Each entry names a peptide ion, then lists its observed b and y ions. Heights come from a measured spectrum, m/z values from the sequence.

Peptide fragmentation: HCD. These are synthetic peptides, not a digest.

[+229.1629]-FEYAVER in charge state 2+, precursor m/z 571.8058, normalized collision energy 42
```
175.119 100 "y(1)"
304.162 9 "y(2)"
377.239 20 "b(1)"
403.230 5 "y(3)"
474.267 7 "y(4)"
506.281 58 "b(2)"
637.330 26 "y(5)"
669.345 62 "b(3)"
740.382 71 "b(4)"
766.373 10 "y(6)"
839.450 17 "b(5)"
```

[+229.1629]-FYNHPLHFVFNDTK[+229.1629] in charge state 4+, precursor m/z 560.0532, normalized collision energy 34
```
239.165 3 "y(2) 2+"
376.276 56 "y(1)"
377.239 3 "b(1)"
380.205 10 "b(7) 3+"
396.206 14 "b(4) 2+"
427.234 1 "y(5) 2+"
429.228 11 "b(8) 3+"
444.732 2 "b(5) 2+"
462.250 5 "b(9) 3+"
477.323 48 "y(2)"
501.274 21 "b(6) 2+"
511.273 1 "b(10) 3+"
540.302 4 "b(2)"
549.287 2 "b(11) 3+"
569.803 100 "b(7) 2+"
587.630 3 "b(12) 3+"
592.350 30 "y(3)"
643.338 62 "b(8) 2+"
654.345 22 "b(3)"
692.872 36 "b(9) 2+"
706.393 23 "y(4)"
766.406 5 "b(10) 2+"
791.404 20 "b(4)"
823.427 5 "b(11) 2+"
853.462 11 "y(5)"
880.941 4 "b(12) 2+"
888.457 2 "b(5)"
1001.541 10 "b(6)"
```

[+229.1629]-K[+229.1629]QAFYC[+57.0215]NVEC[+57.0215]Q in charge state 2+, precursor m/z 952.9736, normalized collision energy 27
```
147.076 13 "y(1)"
307.107 41 "y(2)"
436.150 9 "y(3)"
535.218 4 "y(4)"
548.831 7 "b(5) 2+"
587.428 8 "b(1)"
628.847 10 "b(6) 2+"
649.261 3 "y(5)"
685.868 42 "b(7) 2+"
715.487 6 "b(2)"
735.402 73 "b(8) 2+"
799.924 100 "b(9) 2+"
809.292 5 "y(6)"
879.939 84 "b(10) 2+"
933.592 17 "b(4)"
972.355 4 "y(7)"
1096.656 12 "b(5)"
1119.423 1 "y(8)"
1256.686 6 "b(6)"
1318.519 1 "y(10)"
1370.729 7 "b(7)"
1469.797 12 "b(8)"
1598.840 13 "b(9)"
```

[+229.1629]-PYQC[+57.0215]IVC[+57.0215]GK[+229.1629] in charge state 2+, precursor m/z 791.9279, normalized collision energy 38
```
327.223 5 "b(1)"
376.276 66 "y(1)"
433.297 56 "y(2)"
490.286 52 "b(2)"
593.328 100 "y(3)"
618.345 53 "b(3)"
692.396 67 "y(4)"
778.376 73 "b(4)"
805.480 31 "y(5)"
891.460 53 "b(5)"
965.511 36 "y(6)"
990.528 43 "b(6)"
1093.570 18 "y(7)"
1150.559 14 "b(7)"
1256.633 7 "y(8)"
```

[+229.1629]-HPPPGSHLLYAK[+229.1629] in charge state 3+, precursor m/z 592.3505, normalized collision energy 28
```
367.229 41 "b(1)"
376.276 18 "y(1)"
401.724 2 "b(6) 2+"
447.313 37 "y(2)"
464.282 3 "b(2)"
470.254 92 "b(7) 2+"
487.305 8 "y(6) 2+"
526.796 100 "b(8) 2+"
530.821 1 "y(7) 2+"
583.338 76 "b(9) 2+"
607.858 3 "y(9) 2+"
610.376 81 "y(3)"
656.385 9 "y(10) 2+"
664.869 19 "b(10) 2+"
700.388 9 "b(11) 2+"
704.911 45 "y(11) 2+"
715.409 2 "b(5)"
723.460 70 "y(4)"
802.441 8 "b(6)"
836.544 20 "y(5)"
939.500 3 "b(7)"
```

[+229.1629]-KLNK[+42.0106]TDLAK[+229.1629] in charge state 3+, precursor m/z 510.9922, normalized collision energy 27
```
280.702 4 "y(3) 2+"
376.276 73 "y(1)"
378.252 61 "b(4) 2+"
428.776 16 "b(5) 2+"
447.313 100 "y(2)"
471.349 24 "b(2)"
473.792 5 "y(6) 2+"
486.290 25 "b(6) 2+"
530.814 4 "y(7) 2+"
542.832 10 "b(7) 2+"
560.397 40 "y(3)"
578.350 4 "b(8) 2+"
585.392 20 "b(3)"
675.424 61 "y(4)"
755.498 8 "b(4)"
776.472 26 "y(5)"
856.545 3 "b(5)"
971.572 6 "b(6)"
```

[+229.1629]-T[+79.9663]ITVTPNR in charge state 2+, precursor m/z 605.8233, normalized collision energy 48
```
175.119 100 "y(1)"
289.162 5 "y(2)"
344.193 2 "y(6) 2+"
386.215 46 "y(3)"
411.184 11 "b(1)"
487.262 16 "y(4)"
586.331 12 "y(5)"
687.378 17 "y(6)"
800.462 8 "y(7)"
922.485 1 "b(6)"
```

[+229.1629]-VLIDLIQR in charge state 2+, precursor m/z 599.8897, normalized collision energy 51
```
175.119 63 "y(1)"
303.178 9 "y(2)"
329.239 57 "b(1)"
416.262 5 "y(3)"
442.323 51 "b(2)"
529.346 34 "y(4)"
555.407 14 "b(3)"
644.373 2 "y(5)"
670.434 100 "b(4)"
757.457 2 "y(6)"
783.518 4 "b(5)"
870.541 3 "y(7)"
```

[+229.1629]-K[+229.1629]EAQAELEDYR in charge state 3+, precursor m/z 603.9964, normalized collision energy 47
```
175.119 36 "y(1)"
294.218 3 "b(1) 2+"
338.182 100 "y(2)"
358.739 19 "b(2) 2+"
394.258 11 "b(3) 2+"
453.209 4 "y(3)"
458.287 28 "b(4) 2+"
493.805 12 "b(5) 2+"
558.327 16 "b(6) 2+"
587.428 2 "b(1)"
614.869 1 "b(7) 2+"
695.336 3 "y(5)"
716.471 2 "b(2)"
787.508 1 "b(3)"
895.416 1 "y(7)"
915.566 2 "b(4)"
1094.511 2 "y(9)"
1223.554 1 "y(10)"
```

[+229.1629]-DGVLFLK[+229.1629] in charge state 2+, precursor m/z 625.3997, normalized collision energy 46
```
345.197 44 "b(1)"
376.276 46 "y(1)"
402.219 69 "b(2)"
489.360 27 "y(2)"
501.287 100 "b(3)"
614.371 68 "b(4)"
636.428 23 "y(3)"
749.512 14 "y(4)"
761.440 26 "b(5)"
848.581 1 "y(5)"
874.524 5 "b(6)"
905.602 6 "y(6)"
```

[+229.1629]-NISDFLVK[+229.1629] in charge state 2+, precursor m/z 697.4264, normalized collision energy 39
```
344.213 89 "b(1)"
376.276 95 "y(1)"
457.297 33 "b(2)"
475.344 41 "y(2)"
544.329 18 "b(3)"
588.428 17 "y(3)"
659.356 100 "b(4)"
735.497 55 "y(4)"
806.425 32 "b(5)"
850.524 16 "y(5)"
919.509 35 "b(6)"
937.556 30 "y(6)"
1018.577 21 "b(7)"
1050.640 12 "y(7)"
```

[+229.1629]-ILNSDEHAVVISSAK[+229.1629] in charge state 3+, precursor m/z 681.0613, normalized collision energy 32
```
343.254 6 "b(1)"
376.276 21 "y(1)"
447.313 9 "y(2)"
519.775 76 "b(7) 2+"
534.345 18 "y(3)"
555.293 100 "b(8) 2+"
604.827 58 "b(9) 2+"
621.377 48 "y(4)"
654.361 33 "b(10) 2+"
710.904 3 "b(11) 2+"
734.461 42 "y(5)"
772.440 18 "b(5)"
833.529 33 "y(6)"
901.483 33 "b(6)"
932.598 15 "y(7)"
1003.635 6 "y(8)"
```

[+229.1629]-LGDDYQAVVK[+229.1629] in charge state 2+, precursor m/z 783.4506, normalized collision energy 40
```
343.254 27 "b(1)"
376.276 71 "y(1)"
400.276 12 "b(2)"
475.344 50 "y(2)"
515.303 46 "b(3)"
574.413 25 "y(3)"
630.330 100 "b(4)"
645.450 25 "y(4)"
773.508 11 "y(5)"
793.393 20 "b(5)"
921.452 46 "b(6)"
936.572 16 "y(6)"
992.489 48 "b(7)"
1051.599 5 "y(7)"
1091.557 26 "b(8)"
1190.625 9 "b(9)"
1223.647 5 "y(9)"
```

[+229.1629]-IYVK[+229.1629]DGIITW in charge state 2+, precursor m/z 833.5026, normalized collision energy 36
```
205.097 9 "y(1)"
306.145 13 "y(2)"
343.254 33 "b(1)"
506.318 14 "b(2)"
539.339 83 "b(5) 2+"
567.850 49 "b(6) 2+"
605.386 10 "b(3)"
624.392 100 "b(7) 2+"
680.934 73 "b(8) 2+"
731.458 31 "b(9) 2+"
1061.619 6 "y(7)"
1077.671 4 "b(5)"
1134.692 4 "b(6)"
1160.688 3 "y(8)"
1247.776 5 "b(7)"
1323.751 7 "y(9)"
1360.860 2 "b(8)"
```